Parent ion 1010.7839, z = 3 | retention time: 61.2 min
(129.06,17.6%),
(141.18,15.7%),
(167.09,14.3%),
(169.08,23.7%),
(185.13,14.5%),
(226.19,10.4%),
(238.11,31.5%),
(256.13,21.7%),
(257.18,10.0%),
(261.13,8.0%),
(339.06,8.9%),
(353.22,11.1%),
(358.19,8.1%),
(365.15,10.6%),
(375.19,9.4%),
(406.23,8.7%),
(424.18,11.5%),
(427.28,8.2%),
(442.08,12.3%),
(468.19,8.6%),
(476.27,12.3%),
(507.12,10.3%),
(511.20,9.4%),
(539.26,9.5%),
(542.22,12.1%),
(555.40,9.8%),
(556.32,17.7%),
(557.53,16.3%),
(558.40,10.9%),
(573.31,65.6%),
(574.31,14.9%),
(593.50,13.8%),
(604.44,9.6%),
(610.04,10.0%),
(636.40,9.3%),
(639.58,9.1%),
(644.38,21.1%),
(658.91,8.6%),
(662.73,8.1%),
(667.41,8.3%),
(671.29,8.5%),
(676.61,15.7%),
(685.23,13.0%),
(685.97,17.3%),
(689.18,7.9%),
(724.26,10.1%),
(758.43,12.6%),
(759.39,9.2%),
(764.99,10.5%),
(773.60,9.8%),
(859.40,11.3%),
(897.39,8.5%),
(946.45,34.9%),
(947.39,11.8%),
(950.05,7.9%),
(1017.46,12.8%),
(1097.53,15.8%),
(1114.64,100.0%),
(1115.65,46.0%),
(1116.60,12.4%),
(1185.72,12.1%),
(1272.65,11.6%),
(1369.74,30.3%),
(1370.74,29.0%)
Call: ANKKS(+79.97)SETS(+79.97)PDSTPAPSAPASTNAPTNNK (30%) / ANKKSS(+79.97)ETS(+79.97)PDSTPAPSAPASTNAPTNNK (15%) / ANKKSSET(+79.97)S(+79.97)PDSTPAPSAPASTNAPTNNK (10%) / ANKKS(+79.97)S(+79.97)ETSPDSTPAPSAPASTNAPTNNK (5%)
Positional isomers that this scan does not fully resolve.
Precursor neutral mass: 3029.330 Da
Ion assignments, taking the likeliest candidate:
| m/z | ion |
|---|---|
| 169.08 | b2-NH3 |
| 256.13 | b5-H3PO4^2 |
| 261.13 | y2 |
| 358.19 | y3-NH3 |
| 375.19 | y3 |
| 476.27 | y4 |
| 556.32 | y5-NH3 |
| 573.31 | y5 |
| 574.31 | y5 13C |
| 593.50 | y12^2 |
| 604.44 | b11-H3PO4^2 |
| 644.38 | y6 |
| 685.23 | y14^2 |
| 758.43 | y7 |
| 859.40 | y8 |
| 946.45 | y9 |
| 947.39 | y9 13C |
| 950.05 | b18-H2O^2 |
| 1017.46 | y10 |
| 1097.53 | y11-NH3 |
| 1114.64 | y11 |
| 1115.65 | y11 13C |
| 1185.72 | y12 |
| 1272.65 | y13 |
| 1369.74 | y14 |
| 1370.74 | y14 13C |

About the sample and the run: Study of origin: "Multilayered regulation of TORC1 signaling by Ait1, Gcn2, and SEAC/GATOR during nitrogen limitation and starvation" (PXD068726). Source organism: Saccharomyces cerevisiae. Proteins were subjected to digestion with trypsin. The data come from Orbitrap Fusion Lumos. Expect fragment mass errors of up to 0.5 m/z.